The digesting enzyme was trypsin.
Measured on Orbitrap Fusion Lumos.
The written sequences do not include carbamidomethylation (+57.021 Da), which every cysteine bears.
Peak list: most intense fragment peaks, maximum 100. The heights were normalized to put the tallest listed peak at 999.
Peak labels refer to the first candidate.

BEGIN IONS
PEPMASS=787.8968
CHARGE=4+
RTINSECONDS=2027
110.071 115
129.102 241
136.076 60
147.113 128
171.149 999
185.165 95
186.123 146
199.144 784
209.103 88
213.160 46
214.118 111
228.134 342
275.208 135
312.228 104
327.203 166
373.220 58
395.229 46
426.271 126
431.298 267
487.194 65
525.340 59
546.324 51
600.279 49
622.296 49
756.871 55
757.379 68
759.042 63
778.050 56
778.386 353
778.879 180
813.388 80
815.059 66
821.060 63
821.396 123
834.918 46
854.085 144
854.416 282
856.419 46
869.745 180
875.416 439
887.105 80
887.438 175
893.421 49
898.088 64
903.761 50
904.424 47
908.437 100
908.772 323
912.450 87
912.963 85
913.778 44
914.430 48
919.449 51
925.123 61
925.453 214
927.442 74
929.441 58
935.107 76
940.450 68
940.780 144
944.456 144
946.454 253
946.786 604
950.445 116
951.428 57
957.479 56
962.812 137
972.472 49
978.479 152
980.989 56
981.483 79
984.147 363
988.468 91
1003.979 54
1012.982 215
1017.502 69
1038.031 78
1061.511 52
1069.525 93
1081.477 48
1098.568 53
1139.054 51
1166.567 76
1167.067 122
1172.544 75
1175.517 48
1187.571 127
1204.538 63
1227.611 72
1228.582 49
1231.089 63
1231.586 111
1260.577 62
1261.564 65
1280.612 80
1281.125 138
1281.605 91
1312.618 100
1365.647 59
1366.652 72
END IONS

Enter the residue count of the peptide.
Residues: 27.

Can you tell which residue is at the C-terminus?
Lysine, K.

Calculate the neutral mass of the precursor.
Taking the proton mass 1.00728 off the m/z and then multiplying by 4 gives 3147.558 Da.

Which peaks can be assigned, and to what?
[(110.071, "imm. H"), (129.102, "y1-H2O"), (136.076, "imm. Y"), (147.113, "y1"), (171.149, "a2"), (185.165, "internal-VI-CO"), (186.123, "internal-NV-CO"), (199.144, "b2"), (213.160, "internal-VI"), (214.118, "internal-NV"), (228.134, "internal-IN"), (275.208, "y2"), (312.228, "b3"), (327.203, "internal-VIN"), (426.271, "b4"), (431.298, "y4"), (487.194, "internal-YEGH"), (525.340, "b5"), (546.324, "y5"), (759.042, "y19³⁺"), (778.050, "y20³⁺"), (821.060, "y21³⁺"), (821.396, "y21³⁺ 13C"), (856.419, "y7"), (875.416, "y22³⁺"), (908.437, "y23³⁺"), (944.456, "y16²⁺"), (946.454, "y24³⁺"), (946.786, "y24³⁺ 13C"), (980.989, "y17-CH4SO²⁺"), (981.483, "y17-CH4SO²⁺ 13C"), (984.147, "y25³⁺"), (1003.979, "y17-H2O²⁺"), (1012.982, "y17²⁺"), (1017.502, "b18-NH3²⁺"), (1069.525, "y18²⁺"), (1098.568, "y9"), (1166.567, "y20²⁺"), (1167.067, "y20²⁺ 13C"), (1227.611, "y10"), (1231.089, "y21²⁺"), (1231.586, "y21²⁺ 13C"), (1312.618, "y22²⁺")]

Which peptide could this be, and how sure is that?
VVINVYEGHLHGYGVFHENKM[Oxidation]YDGVKK (99%)

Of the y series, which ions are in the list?
y1, y2, y4, y5, y7, y9, y10, y16, y17, y18, y19, y20, y21, y22, y23, y24 and y25.

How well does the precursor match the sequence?
From the calculated m/z, 787.8973, an error of -0.6 ppm follows.

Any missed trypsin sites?
The enzyme failed to cut after K20 and K26, giving a count of 2.